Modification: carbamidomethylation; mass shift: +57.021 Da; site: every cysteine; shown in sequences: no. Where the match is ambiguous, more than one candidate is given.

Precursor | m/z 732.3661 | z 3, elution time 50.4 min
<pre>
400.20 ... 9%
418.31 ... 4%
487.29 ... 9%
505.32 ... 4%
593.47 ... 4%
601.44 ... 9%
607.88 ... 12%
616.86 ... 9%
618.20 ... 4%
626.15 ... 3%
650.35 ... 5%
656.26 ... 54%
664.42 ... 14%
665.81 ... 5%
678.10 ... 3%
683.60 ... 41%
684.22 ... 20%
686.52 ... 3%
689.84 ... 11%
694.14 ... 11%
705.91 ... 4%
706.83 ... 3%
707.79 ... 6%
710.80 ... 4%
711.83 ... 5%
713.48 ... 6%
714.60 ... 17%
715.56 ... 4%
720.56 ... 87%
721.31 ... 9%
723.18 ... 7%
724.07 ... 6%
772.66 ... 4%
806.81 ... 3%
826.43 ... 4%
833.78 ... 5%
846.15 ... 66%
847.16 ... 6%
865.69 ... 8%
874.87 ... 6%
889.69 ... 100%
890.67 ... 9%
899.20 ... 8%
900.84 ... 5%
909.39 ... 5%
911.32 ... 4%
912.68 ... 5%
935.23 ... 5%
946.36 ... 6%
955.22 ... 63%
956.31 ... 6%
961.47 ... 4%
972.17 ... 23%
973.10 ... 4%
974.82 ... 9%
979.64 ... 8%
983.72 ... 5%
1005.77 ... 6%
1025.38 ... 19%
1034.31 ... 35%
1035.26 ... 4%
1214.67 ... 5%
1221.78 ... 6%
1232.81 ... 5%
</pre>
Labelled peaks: 400.20: b(5)-H2O | 418.31: b(5) | 487.29: b(6)-H2O | 505.32: b(6) | 656.26: y(5) | 689.84: y(18)+++ | 826.43: y(7) | 846.15: y(14)++ | 889.69: y(15)++ | 955.22: y(16)++ | 1025.38: b(19)++ or y(18)-H2O++ | 1034.31: y(18)++
Peptide call: GAGTMSPYTFLRSIGPEPWK
Assignment confidence: fairly confident, 90%
Elemental formula: C101H151N25O28S
Theoretical neutral mass: 2194.0881 Da
Mass error: -5.3 ppm
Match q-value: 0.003
From protein: Glycine--tRNA ligase alpha subunit (glyQ, P54380)
Protein positions: 30-49
Taxon: Bacillus subtilis
Measured neutral mass: 2194.076 Da
Residues whose order the peaks leave open: G1-A2, G3-T4, P7-S13, I14-G15, P16-K20

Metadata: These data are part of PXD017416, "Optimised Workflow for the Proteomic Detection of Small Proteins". The origin of the sample is Bacillus subtilis subsp. subtilis str. 168. Sample details: strain: 168 trp+; material: cells (intracellular proteins); extract: Lys-C digest; method: LTQ Orbitrap Elite, CID. Peptide fragmentation: CID. Expect fragment mass errors of up to 0.5 m/z.